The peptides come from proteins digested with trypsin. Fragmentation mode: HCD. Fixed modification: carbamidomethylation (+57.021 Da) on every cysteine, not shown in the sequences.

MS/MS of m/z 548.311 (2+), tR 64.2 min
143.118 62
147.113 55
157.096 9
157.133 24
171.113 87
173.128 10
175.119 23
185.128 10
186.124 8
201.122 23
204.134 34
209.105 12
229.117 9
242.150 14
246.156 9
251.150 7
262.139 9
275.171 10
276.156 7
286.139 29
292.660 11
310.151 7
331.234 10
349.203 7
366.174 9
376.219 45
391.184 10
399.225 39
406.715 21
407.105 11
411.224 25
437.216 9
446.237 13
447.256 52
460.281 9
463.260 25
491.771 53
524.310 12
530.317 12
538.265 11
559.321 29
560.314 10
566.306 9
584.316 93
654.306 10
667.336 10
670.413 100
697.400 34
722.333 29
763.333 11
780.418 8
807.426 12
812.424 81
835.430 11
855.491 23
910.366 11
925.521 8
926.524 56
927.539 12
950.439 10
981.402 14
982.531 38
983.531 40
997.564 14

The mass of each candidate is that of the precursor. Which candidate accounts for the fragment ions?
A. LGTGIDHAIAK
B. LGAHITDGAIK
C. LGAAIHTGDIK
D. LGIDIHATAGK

Answer: D, LGIDIHATAGK.

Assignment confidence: 99%
Matched peaks: 147.113 -> y1 +K; 204.134 -> y2 +G; 275.171 -> y3 +A; 376.219 -> y4 +T; 447.256 -> y5 +A; 584.316 -> y6 +H; 292.660 -> y6++; 697.400 -> y7 +I; 349.203 -> y7++; 812.424 -> y8 +D; 406.715 -> y8++; 925.521 -> y9 +I; 463.260 -> y9++; 982.531 -> y10 +G; 491.771 -> y10++; 171.113 -> b2 +LG; 399.225 -> b4 +ID; 411.224 -> b8++; 186.124 -> y2-H2O; 566.306 -> y6-H2O; 143.118 -> a2; 201.122 -> internal-ID-CO; 209.105 -> internal-HA; 229.117 -> internal-ID; 251.150 -> internal-IH; 286.139 -> internal-GID; 310.151 -> internal-HAT; 366.174 -> internal-DIH; 437.216 -> internal-DIHA; 983.531 -> y10 isotope
Probable second peptide in the scan: VAAGQPIEAIK [z=2] - 242.150 -> b3; 331.234 -> y3; 670.413 -> y6; 855.491 -> y8; 926.524 -> y9; 997.564 -> y10